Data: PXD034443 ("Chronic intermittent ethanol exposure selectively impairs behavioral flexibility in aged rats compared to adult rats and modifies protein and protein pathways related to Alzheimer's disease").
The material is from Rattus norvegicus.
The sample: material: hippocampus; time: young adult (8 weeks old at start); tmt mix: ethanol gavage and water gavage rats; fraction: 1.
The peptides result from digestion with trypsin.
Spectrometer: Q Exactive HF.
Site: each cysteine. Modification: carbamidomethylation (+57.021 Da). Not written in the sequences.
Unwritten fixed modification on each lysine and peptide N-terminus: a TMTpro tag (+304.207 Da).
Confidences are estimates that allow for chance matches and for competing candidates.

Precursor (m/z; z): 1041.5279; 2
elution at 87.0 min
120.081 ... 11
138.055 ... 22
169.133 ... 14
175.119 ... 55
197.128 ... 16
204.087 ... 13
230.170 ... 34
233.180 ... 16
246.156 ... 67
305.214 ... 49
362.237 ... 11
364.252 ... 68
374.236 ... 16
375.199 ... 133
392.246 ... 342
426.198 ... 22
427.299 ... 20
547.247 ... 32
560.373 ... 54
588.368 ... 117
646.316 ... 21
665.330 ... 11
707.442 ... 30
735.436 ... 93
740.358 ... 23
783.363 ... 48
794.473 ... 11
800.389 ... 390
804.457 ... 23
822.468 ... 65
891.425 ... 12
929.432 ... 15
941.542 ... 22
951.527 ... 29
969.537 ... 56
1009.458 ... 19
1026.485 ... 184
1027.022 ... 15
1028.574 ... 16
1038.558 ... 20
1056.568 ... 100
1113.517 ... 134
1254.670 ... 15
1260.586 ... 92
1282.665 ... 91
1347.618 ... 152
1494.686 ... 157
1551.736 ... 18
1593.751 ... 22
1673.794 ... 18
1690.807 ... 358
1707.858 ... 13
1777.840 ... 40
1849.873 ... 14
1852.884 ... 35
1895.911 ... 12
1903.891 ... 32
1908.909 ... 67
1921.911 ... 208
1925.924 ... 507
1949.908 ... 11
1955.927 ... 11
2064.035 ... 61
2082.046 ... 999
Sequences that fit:
* SPVFSFSPEPGVGDEAR [very high]
PTMs: only the fixed ones
Formula: C87[13C]7H141N21[15N]2O30
Theoretical neutral mass: 2081.0390 Da
Error: +1.1 ppm
Backbone bonds with an ion: 14 of 16
Source protein: Serine/threonine-protein kinase BRSK1 (Brsk1, B2DD29)
Observed mass: 2081.041 Da
Order not shown by the fragments: P10-G11, G13-D14
Fragment assignments: 2082.05: precursor, 800.39: y8, 1690.81: y16, 392.25: b1, 1026.49: y10, 1494.69: y14, 1347.62: y13, 1113.52: y11, 375.20: y3, 588.37: b3, 1056.57: b7, 735.44: b4, 1260.59: y12, 1282.67: b9, 364.25: a1, 246.16: y2, 822.47: b5, 969.54: b6, 175.12: y1, 560.37: a3, 305.21: cleaved tag, 783.36: y8-NH3, 547.25: y5, 707.44: a4, 951.53: b6-H2O, 804.46: b5-H2O, 426.20: int. PGVGD, 941.54: a6, 1593.75: y15, 646.32: y6, 1038.56: b7-H2O, 1009.46: y10-NH3, 1673.79: y16-NH3, 1028.57: a7, 197.13: int. PV, 1254.67: a9, 929.43: y9, 169.13: int. PV-CO, 1707.86: b14, 120.08: immonium F, 794.47: a5, 665.33: int. PVFSFS